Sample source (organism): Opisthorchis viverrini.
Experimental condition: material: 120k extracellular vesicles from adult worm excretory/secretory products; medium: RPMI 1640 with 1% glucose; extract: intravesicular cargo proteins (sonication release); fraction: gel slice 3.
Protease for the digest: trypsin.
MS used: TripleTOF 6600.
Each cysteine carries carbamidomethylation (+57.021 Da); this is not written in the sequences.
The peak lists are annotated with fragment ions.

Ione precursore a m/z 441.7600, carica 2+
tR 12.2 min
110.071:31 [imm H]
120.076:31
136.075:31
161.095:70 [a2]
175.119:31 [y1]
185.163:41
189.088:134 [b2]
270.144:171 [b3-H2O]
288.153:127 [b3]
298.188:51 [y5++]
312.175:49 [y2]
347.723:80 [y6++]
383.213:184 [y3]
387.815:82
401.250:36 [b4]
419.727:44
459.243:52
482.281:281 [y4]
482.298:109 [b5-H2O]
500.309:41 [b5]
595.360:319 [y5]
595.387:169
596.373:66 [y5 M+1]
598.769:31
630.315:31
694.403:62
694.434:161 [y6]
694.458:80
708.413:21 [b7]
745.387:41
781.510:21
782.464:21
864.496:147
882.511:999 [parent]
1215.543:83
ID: TSVIVAHR
Estimated confidence: high, 99%
Calculated monoisotopic mass: 881.5083 Da
Bonds covered: 6 of 7
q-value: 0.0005
Protein match: ABC transporter, ATP-binding protein (T265_13344, A0A075A1W2)
Species: Opisthorchis viverrini
Neutral mass: 881.505 Da